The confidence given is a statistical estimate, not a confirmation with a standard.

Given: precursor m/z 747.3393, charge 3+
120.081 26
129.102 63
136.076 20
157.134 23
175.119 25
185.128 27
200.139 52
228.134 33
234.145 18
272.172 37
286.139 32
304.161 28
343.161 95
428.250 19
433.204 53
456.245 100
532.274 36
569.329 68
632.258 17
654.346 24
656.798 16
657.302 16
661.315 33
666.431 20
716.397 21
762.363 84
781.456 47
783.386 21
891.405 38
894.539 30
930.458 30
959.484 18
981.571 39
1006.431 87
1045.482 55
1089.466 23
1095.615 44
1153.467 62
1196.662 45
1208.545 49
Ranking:
* (cam)-VADILFNEQM(ox)DETEVEER [0.70]
* none of these [0.30]
Marked peaks: 120.081 is immonium F, 129.102 is a1, 175.119 is y1, 200.139 is a2, 228.134 is b2, 304.161 is y2, 343.161 is b3, 428.250 is a4, 433.204 is y3, 456.245 is b4, 532.274 is y4, 569.329 is b5, 632.258 is y10-H2O++, 661.315 is y5, 716.397 is b6, 762.363 is y6, 891.405 is y7, 959.484 is b8, 1006.431 is y8, 1089.466 is y9-CH4SO, 1153.467 is y9

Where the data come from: The sample is from Caenorhabditis elegans. Experimental condition: treatment: BS3 cross-linking; dose: 0.5 mM BS3; extract: in-gel trypsin digest of cross-linked bands. Digestion: trypsin. The mass spectrometer used for acquisition was Orbitrap Ascend.